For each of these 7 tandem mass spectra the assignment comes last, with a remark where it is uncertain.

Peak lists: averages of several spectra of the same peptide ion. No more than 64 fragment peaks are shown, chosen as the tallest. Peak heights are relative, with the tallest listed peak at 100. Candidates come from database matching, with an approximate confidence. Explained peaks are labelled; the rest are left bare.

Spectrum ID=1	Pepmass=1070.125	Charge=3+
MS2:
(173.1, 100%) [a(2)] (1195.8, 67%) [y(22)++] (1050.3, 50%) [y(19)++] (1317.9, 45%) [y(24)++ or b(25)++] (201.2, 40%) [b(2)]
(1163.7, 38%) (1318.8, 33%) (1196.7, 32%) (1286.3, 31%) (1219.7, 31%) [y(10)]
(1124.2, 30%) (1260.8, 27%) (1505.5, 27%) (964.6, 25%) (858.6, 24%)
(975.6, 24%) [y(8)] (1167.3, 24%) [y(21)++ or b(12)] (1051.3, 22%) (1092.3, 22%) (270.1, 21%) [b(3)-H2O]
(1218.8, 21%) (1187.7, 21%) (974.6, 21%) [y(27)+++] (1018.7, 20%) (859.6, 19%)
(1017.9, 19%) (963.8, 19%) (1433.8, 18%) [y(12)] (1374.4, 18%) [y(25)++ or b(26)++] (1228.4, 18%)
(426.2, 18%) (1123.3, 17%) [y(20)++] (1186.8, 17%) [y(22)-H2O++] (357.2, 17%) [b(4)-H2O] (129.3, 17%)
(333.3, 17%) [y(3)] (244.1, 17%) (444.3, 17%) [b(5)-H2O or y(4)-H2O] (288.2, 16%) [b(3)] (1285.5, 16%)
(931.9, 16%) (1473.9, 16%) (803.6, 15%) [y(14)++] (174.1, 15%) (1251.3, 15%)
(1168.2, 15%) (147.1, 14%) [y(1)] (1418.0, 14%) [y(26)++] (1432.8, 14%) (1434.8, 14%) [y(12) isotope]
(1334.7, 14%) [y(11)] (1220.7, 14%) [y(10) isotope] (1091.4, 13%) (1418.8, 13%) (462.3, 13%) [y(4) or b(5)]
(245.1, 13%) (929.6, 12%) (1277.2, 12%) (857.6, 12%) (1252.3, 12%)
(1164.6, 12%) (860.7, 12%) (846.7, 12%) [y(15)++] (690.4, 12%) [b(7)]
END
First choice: SLSSSLDEGSFGDM(+15.99)SSGDVDEDN(+0.98)ERIESVK
Confidence: firm
Formula: C128H202N34O60S; Explained intensity: 49%

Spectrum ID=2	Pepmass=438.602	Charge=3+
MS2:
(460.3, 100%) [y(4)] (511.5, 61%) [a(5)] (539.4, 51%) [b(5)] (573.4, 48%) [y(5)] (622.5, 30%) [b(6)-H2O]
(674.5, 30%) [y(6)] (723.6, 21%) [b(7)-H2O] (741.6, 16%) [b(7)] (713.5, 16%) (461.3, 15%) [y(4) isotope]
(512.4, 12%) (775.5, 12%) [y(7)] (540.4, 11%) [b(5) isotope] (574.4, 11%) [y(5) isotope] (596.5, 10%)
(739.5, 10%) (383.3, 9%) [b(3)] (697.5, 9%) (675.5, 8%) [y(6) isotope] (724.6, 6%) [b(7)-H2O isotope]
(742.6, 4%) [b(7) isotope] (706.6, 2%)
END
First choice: RLLGVTTLDVAR
Confidence: good
Formula: C57H104N18O17; Explained intensity: 88%

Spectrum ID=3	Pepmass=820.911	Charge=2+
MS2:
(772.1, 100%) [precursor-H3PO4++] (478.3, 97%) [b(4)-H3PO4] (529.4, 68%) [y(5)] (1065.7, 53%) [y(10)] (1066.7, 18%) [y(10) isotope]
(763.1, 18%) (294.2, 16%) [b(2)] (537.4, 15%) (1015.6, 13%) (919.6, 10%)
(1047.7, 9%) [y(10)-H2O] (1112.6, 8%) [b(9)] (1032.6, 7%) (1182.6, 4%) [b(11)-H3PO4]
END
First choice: RHS(+79.97)DPPKVDPATLK
Confidence: good
Formula: C68H114N21O24P; Explained intensity: 86%

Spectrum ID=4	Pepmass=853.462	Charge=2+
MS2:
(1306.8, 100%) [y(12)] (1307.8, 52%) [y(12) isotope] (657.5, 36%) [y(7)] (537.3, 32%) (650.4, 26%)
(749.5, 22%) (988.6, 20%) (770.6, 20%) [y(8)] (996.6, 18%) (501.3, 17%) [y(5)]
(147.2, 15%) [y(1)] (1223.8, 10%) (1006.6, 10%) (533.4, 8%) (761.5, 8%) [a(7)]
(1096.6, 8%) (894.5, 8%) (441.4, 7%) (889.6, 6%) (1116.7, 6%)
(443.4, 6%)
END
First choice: SIAQPYEFIVGSLPGK
Confidence: good
Formula: C80H124N18O23; Explained intensity: 57%

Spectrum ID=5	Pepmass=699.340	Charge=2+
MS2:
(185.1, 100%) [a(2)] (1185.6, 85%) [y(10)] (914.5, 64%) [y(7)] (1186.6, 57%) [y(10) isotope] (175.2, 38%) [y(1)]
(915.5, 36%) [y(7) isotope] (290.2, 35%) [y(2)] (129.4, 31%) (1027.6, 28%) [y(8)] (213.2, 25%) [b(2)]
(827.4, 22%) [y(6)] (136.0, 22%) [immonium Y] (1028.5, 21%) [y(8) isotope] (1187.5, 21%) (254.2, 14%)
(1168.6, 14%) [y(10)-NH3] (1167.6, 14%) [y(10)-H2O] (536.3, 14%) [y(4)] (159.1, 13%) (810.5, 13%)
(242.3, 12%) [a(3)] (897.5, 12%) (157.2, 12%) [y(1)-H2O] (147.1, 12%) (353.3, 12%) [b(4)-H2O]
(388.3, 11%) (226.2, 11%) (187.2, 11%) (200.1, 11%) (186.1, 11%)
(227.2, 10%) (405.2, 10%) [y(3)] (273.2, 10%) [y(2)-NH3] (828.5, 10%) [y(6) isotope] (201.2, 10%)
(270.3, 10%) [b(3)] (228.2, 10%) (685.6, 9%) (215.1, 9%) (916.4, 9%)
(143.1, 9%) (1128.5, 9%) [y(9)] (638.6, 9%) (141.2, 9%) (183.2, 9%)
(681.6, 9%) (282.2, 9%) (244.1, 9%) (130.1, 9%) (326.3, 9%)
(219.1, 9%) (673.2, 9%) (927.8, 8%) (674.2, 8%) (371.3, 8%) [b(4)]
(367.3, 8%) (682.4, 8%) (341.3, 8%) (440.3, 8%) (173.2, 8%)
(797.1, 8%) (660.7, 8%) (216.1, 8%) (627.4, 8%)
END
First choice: VIGTLSQYMDDR
Confidence: firm
Formula: C59H96N16O21S; Explained intensity: 62%

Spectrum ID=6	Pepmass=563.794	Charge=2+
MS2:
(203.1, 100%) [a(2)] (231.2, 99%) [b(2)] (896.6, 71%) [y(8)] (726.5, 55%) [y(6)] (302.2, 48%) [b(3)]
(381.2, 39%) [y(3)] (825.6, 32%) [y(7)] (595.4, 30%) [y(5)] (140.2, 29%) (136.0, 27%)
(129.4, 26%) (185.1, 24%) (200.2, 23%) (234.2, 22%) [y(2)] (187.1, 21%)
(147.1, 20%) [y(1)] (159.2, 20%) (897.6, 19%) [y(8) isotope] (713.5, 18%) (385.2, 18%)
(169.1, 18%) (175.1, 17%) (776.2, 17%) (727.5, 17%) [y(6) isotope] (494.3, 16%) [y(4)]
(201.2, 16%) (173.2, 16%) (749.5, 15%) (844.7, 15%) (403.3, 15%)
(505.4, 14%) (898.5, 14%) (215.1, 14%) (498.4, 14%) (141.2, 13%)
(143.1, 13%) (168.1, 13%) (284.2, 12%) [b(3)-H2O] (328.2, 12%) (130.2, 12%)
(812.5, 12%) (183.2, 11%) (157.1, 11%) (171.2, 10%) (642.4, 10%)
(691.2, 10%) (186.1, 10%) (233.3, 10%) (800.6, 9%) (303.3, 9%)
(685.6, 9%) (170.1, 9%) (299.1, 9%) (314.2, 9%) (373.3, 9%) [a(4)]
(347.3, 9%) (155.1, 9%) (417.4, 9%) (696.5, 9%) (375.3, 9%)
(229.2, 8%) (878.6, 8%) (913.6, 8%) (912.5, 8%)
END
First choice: TEAVMTIFSK
Confidence: firm
Formula: C50H83N11O16S; Explained intensity: 47%

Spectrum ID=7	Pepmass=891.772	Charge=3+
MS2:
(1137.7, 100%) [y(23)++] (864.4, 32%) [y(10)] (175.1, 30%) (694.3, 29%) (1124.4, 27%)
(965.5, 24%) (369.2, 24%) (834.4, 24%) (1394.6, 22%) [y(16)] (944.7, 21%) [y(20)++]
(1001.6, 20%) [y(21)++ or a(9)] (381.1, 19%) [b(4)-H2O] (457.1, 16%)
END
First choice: SVVLWSIQ(+0.98)DHISALGDSSSSPGASGSK
Confidence: tentative

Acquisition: Source organism: Zea mays. How were the ions fragmented? By HCD. Fragment masses are of low resolution, good to about 0.5 m/z.